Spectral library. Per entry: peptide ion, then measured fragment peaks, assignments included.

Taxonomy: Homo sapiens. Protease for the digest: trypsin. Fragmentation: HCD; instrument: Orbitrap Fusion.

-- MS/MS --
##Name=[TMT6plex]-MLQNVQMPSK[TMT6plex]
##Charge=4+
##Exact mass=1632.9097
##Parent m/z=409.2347
质荷比	相对强度	归属
101.071	196	Imm-Q
104.053	171	Imm-M
120.081	60
149.544	58
149.552	63
167.081	88
169.097	50
173.461	50
184.108	66
186.124	153	internal NV-CO
214.118	91	internal NV
228.134	114	internal VQ
230.170	418	cleaved tag
232.111	52
273.212	381
280.129	151
280.684	145	y3²⁺
297.155	52
325.150	154
333.215	189	a1
342.177	139	internal QNV
361.210	762	b1
376.275	556	y1
393.234	105
433.297	62
445.297	102	y2-H2O
446.299	118	a2
463.308	560	y2
473.292	412
474.294	734	b2
491.321	333
523.344	84
542.350	290	y3-H2O
560.360	1000	y3
602.353	354	b3
604.326	113
691.402	138	y4
699.370	95	b4-NH3
716.396	470	b4
815.465	90	b5
Chance of being right: 99%